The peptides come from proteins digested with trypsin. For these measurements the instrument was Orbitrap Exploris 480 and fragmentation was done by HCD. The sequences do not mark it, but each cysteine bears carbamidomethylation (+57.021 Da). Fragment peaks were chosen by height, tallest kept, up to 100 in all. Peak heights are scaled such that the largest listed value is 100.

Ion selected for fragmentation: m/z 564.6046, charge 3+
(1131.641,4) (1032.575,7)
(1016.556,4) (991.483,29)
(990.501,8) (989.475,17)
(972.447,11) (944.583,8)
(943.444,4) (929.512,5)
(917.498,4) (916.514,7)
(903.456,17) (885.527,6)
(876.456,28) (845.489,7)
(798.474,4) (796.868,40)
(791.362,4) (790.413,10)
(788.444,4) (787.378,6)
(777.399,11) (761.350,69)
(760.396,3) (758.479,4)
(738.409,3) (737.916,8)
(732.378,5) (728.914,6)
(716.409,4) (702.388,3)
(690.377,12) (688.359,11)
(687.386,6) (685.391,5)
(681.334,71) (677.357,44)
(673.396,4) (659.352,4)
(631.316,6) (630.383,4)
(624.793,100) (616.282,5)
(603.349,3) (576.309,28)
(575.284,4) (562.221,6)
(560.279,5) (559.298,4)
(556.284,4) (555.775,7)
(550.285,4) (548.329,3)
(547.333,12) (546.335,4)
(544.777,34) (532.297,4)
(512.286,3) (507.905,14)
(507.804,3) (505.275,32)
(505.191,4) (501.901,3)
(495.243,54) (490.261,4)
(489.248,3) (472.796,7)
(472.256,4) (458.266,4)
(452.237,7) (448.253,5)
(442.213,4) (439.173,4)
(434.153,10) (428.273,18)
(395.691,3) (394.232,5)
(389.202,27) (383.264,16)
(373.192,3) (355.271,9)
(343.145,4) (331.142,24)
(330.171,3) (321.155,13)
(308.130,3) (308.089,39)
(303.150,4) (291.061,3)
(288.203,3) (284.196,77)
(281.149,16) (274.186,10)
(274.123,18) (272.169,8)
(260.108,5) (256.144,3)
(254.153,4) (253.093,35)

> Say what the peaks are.
272.169 y(2) | 303.150 a(3) | 331.142 b(3) | 373.192 internal LCV | 389.202 y(6)++ | 428.273 y(3) | 434.153 internal CLC | 495.243 y(8)++ | 505.191 internal ACLC | 507.905 y(12)+++ | 544.777 y(9)++ | 616.282 y(10)-NH3++ | 624.793 y(10)++ | 681.334 y(11)++ | 761.350 y(12)++ | 777.399 y(6) | 796.868 y(13)++ | 972.447 y(8)-NH3 | 989.475 y(8)

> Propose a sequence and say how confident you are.
* VACLCVPDYADRPR	high, 99%
Probable co-eluting peptide: HDWSLSEVR, charge 2, m/z 564.77; its peaks: 253.093 b(2) | 274.186 y(2) | 439.173 b(3) | 490.261 y(4) | 603.349 y(5) | 690.377 y(6) | 876.456 y(7) | 991.483 y(8)